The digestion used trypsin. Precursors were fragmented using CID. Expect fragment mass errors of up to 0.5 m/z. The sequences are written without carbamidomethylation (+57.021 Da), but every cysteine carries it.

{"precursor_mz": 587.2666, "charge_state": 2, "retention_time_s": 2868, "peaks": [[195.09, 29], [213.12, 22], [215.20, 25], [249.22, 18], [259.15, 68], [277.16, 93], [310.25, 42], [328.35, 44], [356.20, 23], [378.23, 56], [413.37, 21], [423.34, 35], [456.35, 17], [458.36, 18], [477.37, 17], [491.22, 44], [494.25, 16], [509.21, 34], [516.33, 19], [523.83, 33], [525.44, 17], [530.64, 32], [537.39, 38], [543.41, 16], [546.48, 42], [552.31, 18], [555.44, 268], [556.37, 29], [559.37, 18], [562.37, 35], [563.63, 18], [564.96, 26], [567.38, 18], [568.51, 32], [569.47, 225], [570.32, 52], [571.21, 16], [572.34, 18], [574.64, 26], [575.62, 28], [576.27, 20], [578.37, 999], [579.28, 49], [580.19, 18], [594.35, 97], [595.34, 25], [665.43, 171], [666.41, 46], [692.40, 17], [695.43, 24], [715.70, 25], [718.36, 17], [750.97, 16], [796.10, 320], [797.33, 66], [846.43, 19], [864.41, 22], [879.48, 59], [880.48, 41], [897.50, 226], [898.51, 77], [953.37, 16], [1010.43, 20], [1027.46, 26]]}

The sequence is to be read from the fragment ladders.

The 2+ precursor ion, m/z 587.2666, has neutral mass 1172.519 Da.

We read the y series from the C-terminus, starting from water plus a proton (19.018):
y2 310.25: +291.23 = a mass that would fit C(+57.02) + M, or K/Q + Y
y3 423.34: +113.09 = L/I
y4 537.39: +114.05 = N
y5 594.35: +56.96 = G
y6 665.43: +71.08 = A
y8 897.50: +232.07 = a mass that would fit M + T
From the end of the y ladder to the whole peptide (MH+): 276.03 = a mass that would fit E + F, or E + M(+15.99), or L/I + Y

The b ions, taken from the N-terminus, build up from a proton (1.007):
b2 277.16: +276.15 = a mass that would fit E + F, or E + M(+15.99), or L/I + Y
b3 378.23: +101.07 = T
b4 509.21: +130.98 = M
b? 864.41: +355.20 = a gap, not read here
b? 1027.46: +163.05 = Y
Delta mass, final b ion to full peptide (MH+ minus water): 128.06 = K/Q

These singly charged ions give only part of the sequence: [gap 276.15]TMAGNLY(K/Q). Read L as L or I.

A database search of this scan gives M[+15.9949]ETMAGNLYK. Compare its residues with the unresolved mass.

Gap 276.15 -> M[+15.9949]E (276.078)
Peptide mass: 1172.521 Da (calculated).

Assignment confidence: 99%
Peak annotations:
* 310.25 = y2+
* 423.34 = y3+
* 537.39 = y4+
* 594.35 = y5+
* 665.43 = y6+
* 897.50 = y8+
* 277.16 = b2+
* 378.23 = b3+
* 509.21 = b4+
* 864.41 = b8+
* 1027.46 = b9+
* 879.48 = y8-H2O+
* 259.15 = b2-H2O+
* 491.22 = b4-H2O+
* 562.37 = b5-H2O+
* 578.37 = prec-H2O++
* 595.34 = y5+ iso1
* 666.41 = y6+ iso1
* 898.51 = y8+ iso1